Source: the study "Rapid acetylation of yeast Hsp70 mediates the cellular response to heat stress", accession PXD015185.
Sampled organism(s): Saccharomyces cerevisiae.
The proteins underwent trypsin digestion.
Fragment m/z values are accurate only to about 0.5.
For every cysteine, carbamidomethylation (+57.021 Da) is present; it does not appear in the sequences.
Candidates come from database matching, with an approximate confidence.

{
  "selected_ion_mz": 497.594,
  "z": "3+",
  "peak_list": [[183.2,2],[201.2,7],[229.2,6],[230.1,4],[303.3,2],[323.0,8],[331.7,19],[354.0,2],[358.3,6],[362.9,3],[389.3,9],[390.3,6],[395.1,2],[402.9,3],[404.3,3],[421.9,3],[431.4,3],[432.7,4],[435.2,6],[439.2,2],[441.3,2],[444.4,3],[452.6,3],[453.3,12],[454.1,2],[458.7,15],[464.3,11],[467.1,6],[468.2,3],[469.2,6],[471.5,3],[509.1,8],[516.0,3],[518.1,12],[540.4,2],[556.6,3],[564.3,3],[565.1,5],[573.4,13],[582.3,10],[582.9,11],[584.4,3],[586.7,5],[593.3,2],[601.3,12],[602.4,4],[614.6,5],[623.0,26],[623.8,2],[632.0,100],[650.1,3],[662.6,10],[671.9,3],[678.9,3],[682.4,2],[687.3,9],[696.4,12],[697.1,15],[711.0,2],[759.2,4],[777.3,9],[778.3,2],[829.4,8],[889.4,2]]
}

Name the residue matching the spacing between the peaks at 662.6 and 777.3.
The match is aspartate (D): gap 114.7, residue mass 115.0.

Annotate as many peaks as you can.
662.6 -> y6; 331.7 -> y6 2+; 777.3 -> y7; 389.3 -> y7 2+; 453.3 -> y8 2+; 518.1 -> y9 2+; 582.3 -> y10 2+; 632.0 -> y11 2+; 229.2 -> b2; 829.4 -> b7; 573.4 -> y10-H2O 2+; 687.3 -> y12-H2O 2+; 439.2 -> b4-H2O; 201.2 -> a2; 696.4 -> y12 2+ or b6-H2O; 778.3 -> y7 iso1

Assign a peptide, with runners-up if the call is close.
VEVEEKDGKTQTK
Confidence: 0.99
Also possible: nothing close

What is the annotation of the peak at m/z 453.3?
m/z 453.3 is identified as y8 2+, representing the last 8 residues (KDGKTQTK), charge 2+.

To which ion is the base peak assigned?
The ion at m/z 632.0 is y11 2+, corresponding to the last 11 residues (VEEKDGKTQTK), charge 2+.